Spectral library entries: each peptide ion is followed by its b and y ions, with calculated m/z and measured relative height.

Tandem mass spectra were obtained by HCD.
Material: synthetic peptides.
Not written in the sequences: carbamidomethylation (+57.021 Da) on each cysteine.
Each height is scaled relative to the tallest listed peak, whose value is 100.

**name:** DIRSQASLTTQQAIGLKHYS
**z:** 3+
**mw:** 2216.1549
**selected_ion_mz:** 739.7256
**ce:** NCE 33
106.050 (30.0) [y1] 229.118 (46.7) [b2] 269.113 (50.0) [y2] 379.693 (26.7) [b7(2+)] 385.219 (13.3) [b3] 406.172 (80.0) [y3] 409.232 (16.7) [y7(2+)] 436.235 (16.7) [b8(2+)] 444.751 (20.0) [y8(2+)] 486.759 (46.7) [b9(2+)]
534.267 (30.0) [y4] 537.283 (10.0) [b10(2+)] 600.310 (33.3) [b5] 623.333 (20.0) [y11(2+)] 647.351 (36.7) [y5] 665.341 (23.3) [b12(2+)] 671.347 (36.7) [b6] 673.857 (23.3) [y12(2+)] 700.860 (23.3) [b13(2+)] 704.373 (70.0) [y6]
758.379 (76.7) [b7] 817.457 (43.3) [y7] 871.463 (100.0) [b8] 873.463 (20.0) [y16(2+)] 888.494 (63.3) [y8] 972.511 (66.7) [b9] 1016.552 (26.7) [y9] 1073.559 (36.7) [b10] 1201.617 (20.0) [b11]

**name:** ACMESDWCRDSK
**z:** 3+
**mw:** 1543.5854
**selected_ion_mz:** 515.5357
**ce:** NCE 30
147.113 (12.0) [y1] 232.075 (31.0) [b2] 234.145 (34.0) [y2] 363.116 (2.0) [b3] 426.195 (12.0) [y6(2+)] 483.709 (2.0) [y7(2+)] 505.273 (2.0) [y4] 527.225 (19.0) [y8(2+)] 591.746 (34.0) [y9(2+)] 657.266 (100.0) [y10(2+)]
665.304 (9.0) [y5] 737.281 (21.0) [y11(2+)] 851.383 (11.0) [y6] 966.410 (7.0) [y7] 1053.442 (14.0) [y8] 1182.484 (5.0) [y9]

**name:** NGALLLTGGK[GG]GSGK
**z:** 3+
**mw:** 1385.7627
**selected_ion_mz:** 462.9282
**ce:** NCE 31
147.113 (23.0) [y1] 172.072 (23.0) [b2] 204.134 (10.0) [y2] 243.109 (34.0) [b3] 291.166 (5.0) [y3] 295.666 (6.0) [y5(2+)] 324.177 (15.0) [y6(2+)] 348.188 (23.0) [y4] 352.688 (15.0) [y7(2+)] 356.193 (19.0) [b4]
403.212 (35.0) [y8(2+)] 459.754 (30.0) [y9(2+)] 469.277 (8.0) [b5] 516.296 (12.0) [y10(2+)] 572.838 (8.0) [y11(2+)] 590.326 (15.0) [y5] 608.356 (3.0) [y12(2+)] 636.867 (4.0) [y13(2+)] 647.347 (28.0) [y6] 704.369 (79.0) [y7]
805.416 (100.0) [y8] 918.500 (35.0) [y9] 1031.584 (9.0) [y10]

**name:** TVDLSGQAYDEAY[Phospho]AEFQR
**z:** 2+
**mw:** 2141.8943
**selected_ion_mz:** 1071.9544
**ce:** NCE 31
175.119 (24.0) [y1] 201.123 (44.0) [b2] 303.178 (10.0) [y2] 316.150 (100.0) [b3] 429.234 (6.0) [b4] 450.246 (35.0) [y3] 516.266 (7.0) [b5] 579.289 (26.0) [y4] 650.326 (35.0) [y5] 701.346 (6.0) [b7]
772.384 (6.0) [b8] 893.355 (44.0) [y6] 964.392 (59.0) [y7] 1093.435 (29.0) [y8] 1208.462 (91.0) [y9] 1371.525 (100.0) [y10] 1442.562 (86.0) [y11] 1627.642 (25.0) [y13] 1714.674 (22.0) [y14]

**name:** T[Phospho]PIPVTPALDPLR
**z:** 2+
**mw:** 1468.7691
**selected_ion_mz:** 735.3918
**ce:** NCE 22
175.119 (1.0) [y1] 279.074 (4.0) [b2] 385.256 (15.0) [y3] 392.158 (57.0) [b3] 500.283 (3.0) [y4] 539.816 (27.0) [y10(2+)] 588.279 (11.0) [b5] 596.358 (18.0) [y11(2+)] 644.885 (3.0) [y12(2+)] 689.327 (4.0) [b6]
781.457 (17.0) [y7] 882.504 (17.0) [y8] 981.573 (2.0) [y9] 1078.625 (100.0) [y10] 1085.528 (6.0) [b10] 1191.710 (2.0) [y11]

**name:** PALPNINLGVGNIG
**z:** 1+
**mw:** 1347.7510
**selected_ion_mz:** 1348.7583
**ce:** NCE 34
169.097 (77.0) [b2] 189.123 (3.0) [y2] 282.181 (96.0) [b3] 379.234 (20.0) [b4] 459.256 (4.0) [y5] 493.277 (95.0) [b5] 516.278 (14.0) [y6] 606.361 (100.0) [b6] 629.362 (13.0) [y7] 720.404 (55.0) [b7]
833.488 (27.0) [b8] 890.509 (13.0) [b9] 989.578 (7.0) [b10] 1046.599 (3.0) [b11] 1067.584 (17.0) [y11] 1160.642 (8.0) [b12]

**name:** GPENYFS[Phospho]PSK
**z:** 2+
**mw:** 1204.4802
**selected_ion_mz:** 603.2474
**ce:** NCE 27
147.113 (95.0) [y1] 155.081 (100.0) [b2] 234.145 (31.0) [y2] 284.124 (62.0) [b3] 331.198 (77.0) [y3] 398.167 (28.0) [b4] 498.196 (45.0) [y4] 561.230 (25.0) [b5] 574.737 (63.0) [y9(2+)] 645.264 (60.0) [y5]
808.328 (59.0) [y6] 922.371 (87.0) [y7] 1051.413 (48.0) [y8]

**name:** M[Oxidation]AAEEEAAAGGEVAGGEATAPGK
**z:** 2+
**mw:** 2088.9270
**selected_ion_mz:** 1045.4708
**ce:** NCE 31
147.113 (6.0) [y1] 204.134 (13.0) [y2] 219.080 (41.0) [b2] 290.117 (29.0) [b3] 301.187 (100.0) [y3] 372.224 (20.0) [y4] 419.159 (17.0) [b4] 473.272 (11.0) [y5] 544.309 (17.0) [y6] 548.202 (13.0) [b5]
677.245 (17.0) [b6] 730.373 (6.0) [y8] 748.282 (20.0) [b7] 787.394 (32.0) [y9] 819.319 (21.0) [b8] 858.432 (24.0) [y10] 890.356 (8.0) [b9] 957.500 (15.0) [y11] 1143.564 (19.0) [y13] 1200.585 (64.0) [y14]
1271.623 (42.0) [y15] 1342.660 (39.0) [y16] 1413.697 (28.0) [y17] 1542.740 (9.0) [y18] 1671.782 (5.0) [y19] 1800.825 (6.0) [y20]

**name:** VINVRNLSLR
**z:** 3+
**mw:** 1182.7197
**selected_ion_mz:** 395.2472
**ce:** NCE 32
175.119 (22.0) [y1] 213.160 (4.0) [b2] 288.203 (3.0) [y2] 327.203 (1.0) [b3] 375.235 (7.0) [y3] 379.735 (7.0) [y6(2+)] 429.269 (8.0) [y7(2+)] 486.291 (100.0) [y8(2+)] 488.319 (4.0) [y4] 542.833 (71.0) [y9(2+)]
602.362 (10.0) [y5]

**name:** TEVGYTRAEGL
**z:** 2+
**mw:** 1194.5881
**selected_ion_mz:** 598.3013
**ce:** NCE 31
132.102 (4.0) [y1] 189.123 (4.0) [y2] 231.098 (74.0) [b2] 330.166 (4.0) [b3] 387.187 (3.0) [b4] 405.211 (2.0) [y7(2+)] 483.256 (3.0) [y9(2+)] 545.304 (4.0) [y5] 646.352 (17.0) [y6] 807.400 (2.0) [b7]
809.415 (17.0) [y7] 866.437 (100.0) [y8] 965.505 (80.0) [y9] 1007.479 (6.0) [b9] 1094.548 (2.0) [y10]

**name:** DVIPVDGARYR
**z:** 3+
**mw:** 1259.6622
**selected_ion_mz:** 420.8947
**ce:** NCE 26
215.103 (17.0) [b2] 311.675 (13.0) [y5(2+)] 328.187 (2.0) [b3] 369.188 (19.0) [y6(2+)] 418.722 (4.0) [y7(2+)] 467.249 (100.0) [y8(2+)] 523.791 (36.0) [y9(2+)] 622.342 (1.0) [y5] 737.369 (2.0) [y6]

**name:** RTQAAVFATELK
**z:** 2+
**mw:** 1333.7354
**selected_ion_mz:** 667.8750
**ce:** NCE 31
147.113 (39.0) [y1] 260.197 (66.0) [y2] 387.716 (10.0) [b7(2+)] 389.239 (8.0) [y3] 423.235 (16.0) [b8(2+)] 473.759 (8.0) [b9(2+)] 490.287 (7.0) [y4] 528.289 (7.0) [b5] 561.324 (7.0) [y5] 627.357 (35.0) [b6]
708.393 (9.0) [y6] 774.426 (24.0) [b7] 845.463 (26.0) [b8] 946.510 (19.0) [b9] 1075.553 (100.0) [b10] 1188.637 (34.0) [b11]

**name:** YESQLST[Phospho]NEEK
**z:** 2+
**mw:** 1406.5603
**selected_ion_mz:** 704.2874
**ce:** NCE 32
147.113 (9.0) [y1] 276.155 (13.0) [y2] 293.113 (100.0) [b2] 380.145 (15.0) [b3] 405.198 (7.0) [y3] 508.204 (11.0) [b4] 519.241 (24.0) [y4] 621.288 (8.0) [b5] 700.255 (4.0) [y5] 787.287 (24.0) [y6]
900.371 (46.0) [y7] 1115.462 (65.0) [y9] 1244.504 (6.0) [y10]

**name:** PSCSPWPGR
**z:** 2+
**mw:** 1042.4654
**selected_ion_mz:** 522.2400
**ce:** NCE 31
175.119 (6.0) [y1] 185.092 (27.0) [b2] 232.140 (4.0) [y2] 306.666 (7.0) [y5(2+)] 329.193 (38.0) [y3] 345.123 (13.0) [b3] 430.198 (4.0) [y7(2+)] 432.155 (15.0) [b4] 515.273 (8.0) [y4] 529.208 (2.0) [b5]
612.325 (100.0) [y5] 699.357 (55.0) [y6] 715.287 (4.0) [b6] 859.388 (66.0) [y7] 946.420 (92.0) [y8]